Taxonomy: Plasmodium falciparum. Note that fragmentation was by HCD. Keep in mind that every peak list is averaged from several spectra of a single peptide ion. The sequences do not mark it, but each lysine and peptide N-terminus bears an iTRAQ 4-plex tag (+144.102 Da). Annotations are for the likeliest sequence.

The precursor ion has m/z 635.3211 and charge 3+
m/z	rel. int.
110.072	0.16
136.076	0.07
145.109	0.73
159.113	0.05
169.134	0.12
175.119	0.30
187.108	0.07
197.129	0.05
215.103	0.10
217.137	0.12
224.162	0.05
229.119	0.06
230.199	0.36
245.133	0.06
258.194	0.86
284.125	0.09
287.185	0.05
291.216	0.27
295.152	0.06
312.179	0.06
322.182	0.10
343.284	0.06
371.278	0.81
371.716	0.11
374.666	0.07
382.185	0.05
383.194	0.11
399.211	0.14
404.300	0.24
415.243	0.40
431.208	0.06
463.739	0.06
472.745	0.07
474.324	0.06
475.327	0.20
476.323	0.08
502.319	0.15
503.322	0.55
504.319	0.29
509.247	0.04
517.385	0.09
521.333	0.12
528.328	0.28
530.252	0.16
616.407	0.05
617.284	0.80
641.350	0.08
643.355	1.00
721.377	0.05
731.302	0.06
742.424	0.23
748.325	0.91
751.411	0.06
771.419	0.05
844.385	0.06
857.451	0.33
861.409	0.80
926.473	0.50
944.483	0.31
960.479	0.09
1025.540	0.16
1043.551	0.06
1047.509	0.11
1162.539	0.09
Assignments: 175.119 = y1 +R; 312.179 = y2 +H; 399.211 = y3 +S; 530.252 = y4 +M; 617.284 = y5 +S; 748.325 = y6 +M; 374.666 = y6^2+; 861.409 = y7 +L; 431.208 = y7^2+; 960.479 = y8 +V; 1047.509 = y9 +S; 1162.539 = y10 +D; 287.185 = b2 +AA; 415.243 = b3 +Q; 528.328 = b4 +L; 643.355 = b5 +D; 742.424 = b6 +V; 857.451 = b7 +D; 944.483 = b8 +S; 1043.551 = b9 +V; 295.152 = y2-NH3; 382.185 = y3-NH3; 731.302 = y6-NH3; 844.385 = y7-NH3; 926.473 = b8-H2O; 1025.540 = b9-H2O; 159.113 = int(SV-CO); 187.108 = int(SV); 215.103 = int(DV); 217.137 = int(LM-CO); 229.119 = int(LD); 245.133 = int(LM); 110.072 = imm. H; 145.109 = tag ion
Candidates, best first: {"AAQLDVDSVLMSMSHR": "very strong"}
PTMs: only the fixed ones
Formula: C76[13C]3H134N23[15N]O26S2
Calculated monoisotopic mass: 1902.9414 Da
Matched intensity: 61%
Cleavages seen: 14 of 15
Residues whose order the peaks leave open: A1-A2